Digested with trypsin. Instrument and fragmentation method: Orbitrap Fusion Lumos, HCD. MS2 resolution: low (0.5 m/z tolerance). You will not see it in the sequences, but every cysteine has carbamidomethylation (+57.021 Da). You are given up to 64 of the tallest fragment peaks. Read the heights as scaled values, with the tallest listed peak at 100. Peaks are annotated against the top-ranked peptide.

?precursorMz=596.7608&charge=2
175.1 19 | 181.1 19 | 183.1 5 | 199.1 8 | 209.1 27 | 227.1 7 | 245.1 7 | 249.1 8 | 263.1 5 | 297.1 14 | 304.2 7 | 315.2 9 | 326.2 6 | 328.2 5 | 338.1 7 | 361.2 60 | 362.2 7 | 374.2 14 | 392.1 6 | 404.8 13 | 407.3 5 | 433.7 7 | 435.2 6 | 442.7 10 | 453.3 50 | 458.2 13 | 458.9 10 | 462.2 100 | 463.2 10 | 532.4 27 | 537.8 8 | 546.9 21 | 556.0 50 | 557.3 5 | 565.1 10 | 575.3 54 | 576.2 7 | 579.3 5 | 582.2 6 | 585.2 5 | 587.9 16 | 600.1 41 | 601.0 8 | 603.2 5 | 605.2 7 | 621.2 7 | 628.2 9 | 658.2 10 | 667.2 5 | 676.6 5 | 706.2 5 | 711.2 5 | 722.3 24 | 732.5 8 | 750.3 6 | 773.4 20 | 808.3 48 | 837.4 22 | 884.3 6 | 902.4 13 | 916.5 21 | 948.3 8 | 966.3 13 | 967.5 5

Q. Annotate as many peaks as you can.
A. 175.1: y1, 304.2: y2, 361.2: y3, 462.2: y4, 575.3: y5, 722.3: y6, 837.4: y7, 966.3: y8, 532.4: y9(2+), 227.1: b2, 557.3: y5-18, 209.1: b2-18, 338.1: b3-18, 600.1: b5-18, 199.1: a2, 328.2: a3, 587.9: parent-18(2+), 362.2: y3 iso1, 463.2: y4 iso1, 576.2: y5 iso1, 601.0: b5-18 iso1, 967.5: y8 iso1

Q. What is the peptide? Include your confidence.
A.
#1 EPEDM(ox)ITGER (firm)

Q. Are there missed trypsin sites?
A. There are none.